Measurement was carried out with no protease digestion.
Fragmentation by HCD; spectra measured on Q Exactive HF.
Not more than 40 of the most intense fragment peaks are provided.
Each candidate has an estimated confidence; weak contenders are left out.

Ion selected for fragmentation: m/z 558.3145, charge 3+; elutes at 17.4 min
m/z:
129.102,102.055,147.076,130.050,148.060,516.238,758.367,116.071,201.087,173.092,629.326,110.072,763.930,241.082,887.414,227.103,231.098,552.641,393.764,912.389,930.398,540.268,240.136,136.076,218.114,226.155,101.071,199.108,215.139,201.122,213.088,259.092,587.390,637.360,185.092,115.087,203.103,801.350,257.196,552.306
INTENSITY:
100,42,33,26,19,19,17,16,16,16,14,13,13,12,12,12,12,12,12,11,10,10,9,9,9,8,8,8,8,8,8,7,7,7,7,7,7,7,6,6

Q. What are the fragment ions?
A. 147.076 = y1 +Q, 218.114 = y2 +A, 587.390 = y5 +KKL, 393.764 = y7++ +AK, 516.238 = b4, 629.326 = b5 +L, 758.367 = b6 +E, 887.414 = b7 +E, 763.930 = b13++, 130.050 = y1-NH3, 201.087 = y2-NH3, 552.306 = precursor-H2O+++, 552.641 = precursor-NH3+++, 101.071 = immonium Q, 102.055 = immonium E

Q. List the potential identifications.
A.
  RTEELEEAKKKLAQ: 99%

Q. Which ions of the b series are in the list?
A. b4, b5, b6, b7 and b13.